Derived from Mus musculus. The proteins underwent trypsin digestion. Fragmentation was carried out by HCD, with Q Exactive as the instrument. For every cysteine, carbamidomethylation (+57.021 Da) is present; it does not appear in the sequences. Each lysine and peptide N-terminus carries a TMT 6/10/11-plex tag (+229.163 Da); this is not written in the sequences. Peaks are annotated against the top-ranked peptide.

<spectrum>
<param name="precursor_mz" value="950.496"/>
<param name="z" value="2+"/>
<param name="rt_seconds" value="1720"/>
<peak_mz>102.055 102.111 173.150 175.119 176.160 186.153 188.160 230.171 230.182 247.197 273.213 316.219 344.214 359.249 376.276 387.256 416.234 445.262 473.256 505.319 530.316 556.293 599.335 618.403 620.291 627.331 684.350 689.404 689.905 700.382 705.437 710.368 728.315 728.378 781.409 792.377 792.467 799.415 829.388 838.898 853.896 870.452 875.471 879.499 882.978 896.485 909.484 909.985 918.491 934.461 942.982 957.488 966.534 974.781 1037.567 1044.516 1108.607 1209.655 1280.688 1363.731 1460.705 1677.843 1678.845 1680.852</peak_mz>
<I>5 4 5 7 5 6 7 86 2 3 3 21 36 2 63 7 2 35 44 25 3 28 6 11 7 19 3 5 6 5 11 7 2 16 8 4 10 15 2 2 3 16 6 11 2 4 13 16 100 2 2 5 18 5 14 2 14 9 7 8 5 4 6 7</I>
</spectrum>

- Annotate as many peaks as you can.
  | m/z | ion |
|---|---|
| 376.276 | y1 +K |
| 505.319 | y2 +E |
| 618.403 | y3 +L |
| 705.437 | y4 +S |
| 792.467 | y5 +S |
| 879.499 | y6 +S |
| 966.534 | y7 +S |
| 1037.567 | y8 +A |
| 1108.607 | y9 +A |
| 1209.655 | y10 +T |
| 1280.688 | y11 +A |
| 344.214 | b1 +N |
| 473.256 | b2 +E |
| 620.291 | b3 +M(ox) |
| 792.377 | b5 +AT |
| 359.249 | y1-NH3 |
| 1363.731 | y12-CH4SO |
| 556.293 | b3-CH4SO |
| 627.331 | b4-CH4SO |
| 728.378 | b5-CH4SO |
| 799.415 | b6-CH4SO |
| 870.452 | b7-CH4SO |
| 957.488 | b8-CH4SO |
| 1044.516 | b9-CH4SO |
| 1460.705 | b13-CH4SO |
| 316.219 | a1 |
| 445.262 | a2 |
| 918.491 | prec-CH4SO++ |
| 102.055 | imm E |
| 230.171 | intact tag |

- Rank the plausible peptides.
  - NEM(ox)ATAASSSSLEK (prob. 0.99)

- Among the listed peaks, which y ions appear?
  y1, y2, y3, y4, y5, y6, y7, y8, y9, y10 and y11.

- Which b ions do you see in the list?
  b1, b2, b3 and b5.

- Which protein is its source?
  Actin, alpha skeletal muscle (Acta1, P68134), residues 227 to 240; number of other genes with the same peptide: 4.